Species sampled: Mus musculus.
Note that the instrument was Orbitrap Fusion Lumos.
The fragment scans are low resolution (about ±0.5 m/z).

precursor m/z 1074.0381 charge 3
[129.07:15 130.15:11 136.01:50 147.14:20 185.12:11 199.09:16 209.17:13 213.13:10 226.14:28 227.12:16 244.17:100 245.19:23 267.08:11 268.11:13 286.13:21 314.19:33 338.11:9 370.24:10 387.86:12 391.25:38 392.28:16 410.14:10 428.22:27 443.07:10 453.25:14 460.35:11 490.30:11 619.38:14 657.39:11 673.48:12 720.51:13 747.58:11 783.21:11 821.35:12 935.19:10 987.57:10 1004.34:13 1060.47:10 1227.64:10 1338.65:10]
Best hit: DS[Phospho]ENS[Phospho]S[Phospho]EEEFFDAHEGFSDSDEVFPK [low, 55%]; or DS[Phospho]ENSS[Phospho]EEEFFDAHEGFS[Phospho]DSDEVFPK [very low, 15%]; or DS[Phospho]ENS[Phospho]SEEEFFDAHEGFS[Phospho]DSDEVFPK [very low, 15%]
Same sequence; the site is what is uncertain.
Protein match: Membrane-associated phosphatidylinositol transfer protein 1 (Pitpnm1, O35954)
Protein positions: 341-366
Neutral mass: 3219.092 Da
Assigned peaks for the leading candidate: 129.07 = y1-18, 147.14 = y1, 185.12 = b2-98, 226.14 = y2-18, 244.17 = y2, 314.19 = b3-98, 391.25 = y3, 428.22 = b4-98, 490.30 = y4, 619.38 = y5, 747.58 = y13(2+), 783.21 = y14(2+), 821.35 = y7, 987.57 = y17(2+), 1227.64 = y11, 1338.65 = y12-18